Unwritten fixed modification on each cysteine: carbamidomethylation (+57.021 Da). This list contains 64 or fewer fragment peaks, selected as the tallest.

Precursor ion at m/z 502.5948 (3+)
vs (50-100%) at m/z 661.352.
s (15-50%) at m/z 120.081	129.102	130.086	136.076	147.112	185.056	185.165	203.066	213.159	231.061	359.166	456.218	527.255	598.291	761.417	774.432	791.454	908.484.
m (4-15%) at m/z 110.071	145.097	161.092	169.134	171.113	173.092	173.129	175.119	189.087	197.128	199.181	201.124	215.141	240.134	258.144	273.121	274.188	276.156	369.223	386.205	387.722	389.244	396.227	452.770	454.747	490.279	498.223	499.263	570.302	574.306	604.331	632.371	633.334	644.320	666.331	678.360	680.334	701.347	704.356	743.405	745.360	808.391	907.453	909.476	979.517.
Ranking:
1. RSDPAAFESRLEK (0.99)
Mods: none
Molecular formula: C64H104N20O22
Calculated monoisotopic mass: 1504.7634 Da
Error: -0.6 ppm
Backbone bonds with an ion: 8 of 12
Order not shown by the fragments: R1-D3, S9-L11
Assigned peaks: 120.081: imm(F), 359.166: b3+, 147.112: y1+, 129.102: y1-H2O+, 598.291: b6+, 527.255: b5+, 761.417: y6+, 908.484: y7+, 130.086: y1-NH3+, 456.218: b4+, 979.517: y8+, 632.371: y5+, 680.334: b12++, 276.156: y2+, 745.360: b7+, 666.331: y12-H2O++, 454.747: y7++, 574.306: y10++, 258.144: y2-H2O+, 240.134: int(PAA), 499.263: a5+, 743.405: y6-H2O+

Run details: Species in the dataset: Homo sapiens and Mus musculus. Recorded for this sample: strain: C57BL/6; material: cerebellum; genotype: wild type; extract: whole tissue lysate (8 M urea); method: Orbitrap Exploris 480. Digestion was done with trypsin. Fragmented using HCD.